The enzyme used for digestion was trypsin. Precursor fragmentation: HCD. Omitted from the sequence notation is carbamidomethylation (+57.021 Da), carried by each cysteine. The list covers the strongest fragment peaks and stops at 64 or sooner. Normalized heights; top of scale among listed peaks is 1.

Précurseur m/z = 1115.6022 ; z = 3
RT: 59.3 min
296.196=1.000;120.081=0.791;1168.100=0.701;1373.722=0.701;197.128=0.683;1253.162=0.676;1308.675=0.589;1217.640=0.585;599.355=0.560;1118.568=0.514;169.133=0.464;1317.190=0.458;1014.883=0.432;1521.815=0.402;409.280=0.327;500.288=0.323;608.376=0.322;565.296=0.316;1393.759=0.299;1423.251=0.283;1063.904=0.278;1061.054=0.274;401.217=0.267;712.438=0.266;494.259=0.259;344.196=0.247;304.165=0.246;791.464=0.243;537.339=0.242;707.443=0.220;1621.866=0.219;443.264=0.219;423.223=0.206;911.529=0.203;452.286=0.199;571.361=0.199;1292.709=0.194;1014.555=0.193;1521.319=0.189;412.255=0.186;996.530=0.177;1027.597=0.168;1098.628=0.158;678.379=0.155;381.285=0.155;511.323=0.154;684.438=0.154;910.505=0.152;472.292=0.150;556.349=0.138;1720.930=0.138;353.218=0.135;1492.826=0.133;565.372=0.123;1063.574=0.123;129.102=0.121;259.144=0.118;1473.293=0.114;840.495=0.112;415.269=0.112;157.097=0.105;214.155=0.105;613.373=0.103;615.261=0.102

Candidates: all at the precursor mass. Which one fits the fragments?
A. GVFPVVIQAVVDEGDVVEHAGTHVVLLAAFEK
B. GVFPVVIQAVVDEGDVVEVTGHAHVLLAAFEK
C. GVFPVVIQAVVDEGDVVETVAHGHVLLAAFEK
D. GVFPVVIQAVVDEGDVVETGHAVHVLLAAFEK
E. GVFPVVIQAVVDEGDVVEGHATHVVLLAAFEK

Answer: B

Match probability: 99%
Peak annotations:
ion	m/z
y3+ +FEK	423.223
y4+ +A	494.259
y5+ +A	565.296
y6+ +L	678.379
y7+ +L	791.464
y9+ +HV	1027.597
y10+ +A	1098.628
y12+ +GH	1292.709
y13+ +T	1393.759
y14+ +V	1492.826
y15+ +E	1621.866
y16+ +V	1720.930
y17++ +V	910.505
y19++ +GD	996.530
y20++ +E	1061.054
y21++ +D	1118.568
y22++ +V	1168.100
y23++ +V	1217.640
y24++ +A	1253.162
y25++ +Q	1317.190
y26++ +I	1373.722
y27++ +V	1423.251
y29++ +PV	1521.319
y30+++ +F	1063.574
b2+ +GV	157.097
b3+ +F	304.165
b4+ +P	401.217
b5+ +V	500.288
b6+ +V	599.355
b7+ +I	712.438
b8+ +Q	840.495
b9+ +A	911.529
y25-NH3++	1308.675
a2+	129.102
a5+	472.292
a6+	571.361
int(PV-CO)	169.133
int(PV)	197.128
int(PVV)	296.196
int(VFP)	344.196
int(PVVI)	409.280
int(VIQA)	412.255
int(VFPV)	443.264
int(PVVIQ)	537.339
int(PVVIQA)	608.376
imm F	120.081
y30+++ isotope	1063.904
y29++ isotope	1521.815